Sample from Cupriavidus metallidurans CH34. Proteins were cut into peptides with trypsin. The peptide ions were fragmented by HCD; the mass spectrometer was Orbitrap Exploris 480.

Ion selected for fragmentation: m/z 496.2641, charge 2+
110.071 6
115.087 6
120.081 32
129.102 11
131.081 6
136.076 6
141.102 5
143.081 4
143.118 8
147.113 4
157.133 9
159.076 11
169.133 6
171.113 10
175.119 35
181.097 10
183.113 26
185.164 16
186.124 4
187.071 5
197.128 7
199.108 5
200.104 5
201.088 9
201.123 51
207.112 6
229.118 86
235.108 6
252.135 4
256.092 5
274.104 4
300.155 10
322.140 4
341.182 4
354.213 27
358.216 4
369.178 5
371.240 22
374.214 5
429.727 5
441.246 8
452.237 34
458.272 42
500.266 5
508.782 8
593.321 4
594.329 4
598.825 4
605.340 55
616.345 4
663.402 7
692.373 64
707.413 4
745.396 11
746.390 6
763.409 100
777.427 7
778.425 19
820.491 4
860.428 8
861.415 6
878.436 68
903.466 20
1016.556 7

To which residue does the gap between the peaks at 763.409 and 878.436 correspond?
The gap equals 115.027 and corresponds to aspartate (D), which has a residue mass of 115.027.

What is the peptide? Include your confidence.
1. LDASFSPVR - 99%

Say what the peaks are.
120.081 immonium F | 131.081 internal-AS-CO | 159.076 internal-AS | 169.133 internal-PV-CO | 175.119 y1+ | 187.071 internal-DA | 197.128 internal-PV | 201.123 a2+ | 207.112 internal-SF-CO | 229.118 b2+ | 235.108 internal-SF | 256.092 internal-DAS-H2O | 274.104 internal-DAS | 300.155 b3+ | 322.140 internal-SFS | 354.213 y3-NH3+ | 369.178 b4-H2O+ | 371.240 y3+ | 441.246 y4-NH3+ | 458.272 y4+ | 605.340 y5+ | 692.373 y6+ | 745.396 y7-H2O+ | 746.390 y7-NH3+ | 763.409 y7+ | 860.428 y8-H2O+ | 861.415 y8-NH3+ | 878.436 y8+

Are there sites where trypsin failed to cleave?
Missed cleavages: none.

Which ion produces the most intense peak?
m/z 763.409: y7+, the last 7 residues (ASFSPVR), charge 1+.

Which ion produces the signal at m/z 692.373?
The m/z 692.373 peak is y6+, meaning the last 6 residues (SFSPVR), charge 1+.

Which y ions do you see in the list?
y1, y3, y4, y5, y6, y7 and y8.